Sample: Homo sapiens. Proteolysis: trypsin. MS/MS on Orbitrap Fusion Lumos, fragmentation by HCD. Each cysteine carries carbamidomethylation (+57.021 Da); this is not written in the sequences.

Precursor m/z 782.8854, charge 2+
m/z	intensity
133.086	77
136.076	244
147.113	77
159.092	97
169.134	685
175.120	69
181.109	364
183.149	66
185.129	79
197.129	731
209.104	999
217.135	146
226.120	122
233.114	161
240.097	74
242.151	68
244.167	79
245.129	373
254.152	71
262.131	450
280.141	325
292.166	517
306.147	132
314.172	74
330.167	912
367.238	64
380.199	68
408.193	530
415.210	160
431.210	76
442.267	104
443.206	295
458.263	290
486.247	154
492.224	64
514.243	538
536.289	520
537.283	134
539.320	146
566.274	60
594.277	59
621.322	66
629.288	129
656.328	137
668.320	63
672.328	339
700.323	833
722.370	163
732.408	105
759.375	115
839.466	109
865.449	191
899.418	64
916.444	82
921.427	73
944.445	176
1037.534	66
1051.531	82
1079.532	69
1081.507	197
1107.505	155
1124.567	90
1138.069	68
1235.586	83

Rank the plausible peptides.
HAAYAWPFYKPVD
Conf.: high

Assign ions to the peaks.
233.114: y2, 330.167: y3, 458.263: y4, 621.322: y5, 865.449: y7, 1051.531: y8, 209.104: b2, 280.141: b3, 443.206: b4, 514.243: b5, 700.323: b6, 944.445: b8, 1107.505: b9, 262.131: b3-H2O, 181.109: a2, 415.210: a4, 486.247: a5, 672.328: a6, 916.444: a8, 169.134: int(PV-CO), 197.129: int(PV), 217.135: int(PF-CO), 245.129: int(PF), 292.166: int(YK), 306.147: int(AAY), 408.193: int(PFY), 431.210: int(WPF), 492.224: int(AYAW), 536.289: int(PFYK), 594.277: int(WPFY), 732.408: int(PFYKPV), 136.076: Imm-Y, 159.092: Imm-W

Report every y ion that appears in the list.
y2, y3, y4, y5, y7 and y8.